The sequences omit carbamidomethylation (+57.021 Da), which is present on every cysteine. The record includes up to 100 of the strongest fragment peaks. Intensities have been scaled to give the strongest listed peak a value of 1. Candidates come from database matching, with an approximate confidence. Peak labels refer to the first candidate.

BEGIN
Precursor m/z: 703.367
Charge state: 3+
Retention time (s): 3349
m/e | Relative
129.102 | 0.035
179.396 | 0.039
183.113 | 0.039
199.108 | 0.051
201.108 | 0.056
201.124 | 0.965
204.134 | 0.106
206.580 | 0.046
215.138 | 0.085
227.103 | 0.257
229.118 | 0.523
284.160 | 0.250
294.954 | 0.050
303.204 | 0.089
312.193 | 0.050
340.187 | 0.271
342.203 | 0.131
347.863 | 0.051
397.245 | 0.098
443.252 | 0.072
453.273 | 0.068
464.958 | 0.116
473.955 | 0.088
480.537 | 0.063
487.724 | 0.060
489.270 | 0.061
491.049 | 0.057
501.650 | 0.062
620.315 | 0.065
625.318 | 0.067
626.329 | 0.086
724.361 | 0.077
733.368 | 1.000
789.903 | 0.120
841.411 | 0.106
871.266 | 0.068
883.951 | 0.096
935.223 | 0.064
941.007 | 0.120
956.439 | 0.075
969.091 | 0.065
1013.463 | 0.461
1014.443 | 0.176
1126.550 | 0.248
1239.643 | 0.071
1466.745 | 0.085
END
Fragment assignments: 204.134 -> y2+ +GK; 303.204 -> y3+ +V; 489.270 -> y5+ +AD; 626.329 -> y6+ +H; 841.411 -> y8+ +SQ; 956.439 -> y9+ +D; 1013.463 -> y10+ +G; 1126.550 -> y11+ +L; 1239.643 -> y12+ +I; 620.315 -> y12++; 733.368 -> y14++ +PE; 789.903 -> y15++ +L; 883.951 -> y17++ +TS; 229.118 -> b2+ +DI; 342.203 -> b3+ +I; 443.252 -> b4+ +T; 129.102 -> y1-H2O+; 201.108 -> y4-NH3++; 724.361 -> y14-H2O++; 201.124 -> a2+; 199.108 -> int PE-CO; 215.138 -> int IT; 227.103 -> int PE; 340.187 -> int LPE; 453.273 -> int LPEI; 625.318 -> int PEILGD
Possible sequences:
1) DIITSLPEILGDSQHADVGK - confident
Modifications: none; Elemental formula: C91H150N24O33; Calculated mass: 2107.0797 Da; Share of listed intensity explained: 76%; Cleavages seen: 14 of 19

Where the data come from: Sample source (organism): Homo sapiens. Fragmentation was carried out by HCD.